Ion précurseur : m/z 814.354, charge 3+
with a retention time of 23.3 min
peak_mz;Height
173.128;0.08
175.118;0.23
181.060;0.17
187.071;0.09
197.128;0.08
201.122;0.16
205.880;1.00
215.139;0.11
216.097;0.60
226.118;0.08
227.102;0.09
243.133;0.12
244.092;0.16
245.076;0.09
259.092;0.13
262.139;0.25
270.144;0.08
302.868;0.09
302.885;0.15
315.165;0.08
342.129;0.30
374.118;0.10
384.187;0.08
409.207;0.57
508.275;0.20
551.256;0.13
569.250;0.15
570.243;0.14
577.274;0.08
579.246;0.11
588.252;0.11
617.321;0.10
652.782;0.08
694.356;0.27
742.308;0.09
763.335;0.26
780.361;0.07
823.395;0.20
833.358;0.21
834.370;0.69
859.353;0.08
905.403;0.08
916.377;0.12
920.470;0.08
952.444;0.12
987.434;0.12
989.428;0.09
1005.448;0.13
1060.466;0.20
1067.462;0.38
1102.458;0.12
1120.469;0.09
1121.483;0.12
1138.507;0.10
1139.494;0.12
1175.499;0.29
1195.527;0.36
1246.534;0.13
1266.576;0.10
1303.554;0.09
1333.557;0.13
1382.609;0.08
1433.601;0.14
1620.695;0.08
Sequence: ASTGPHPDAPEDAGADEEWVFDK
Probability: 0.99
Modified residues: none
Elemental formula: C106H149N27O40
Calculated monoisotopic mass: 2440.0455 Da
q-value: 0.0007
Protein: Myosin-binding protein C, cardiac-type (Mybpc3, Q3UIK0)
Precursor neutral mass: 2440.040 Da
Stretches of unproven order: A1-H6, P7-D8, P10-E11, D22-K23
Labelled peaks: y2 = 262.139, y3 = 409.207, y4 = 508.275, y5 = 694.356, y6 = 823.395, y7 = 952.444, y8 = 1067.462, y9 = 1138.507, y10 = 1195.527, y11 = 1266.576, b6 = 551.256, b8 = 763.335, b9 = 834.370, b11 = 1060.466, b12 = 1175.499, b12++ = 588.252, b13 = 1246.534, b14 = 1303.554, y9-NH3 = 1121.483, b12-H2O++ = 579.246, int(DA) = 187.071, int(PE) = 227.102, int(DAG) = 244.092, int(ED) = 245.076, int(EE) = 259.092, int(PED) = 342.129, int(DEE) = 374.118

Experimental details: In terms of species, the sample is from Mus musculus. Conditions of this sample: treatment: anti-MCCA antibody pull-down. Protein digestion was performed with trypsin. The instrument in this experiment was Q Exactive; ions were fragmented by HCD.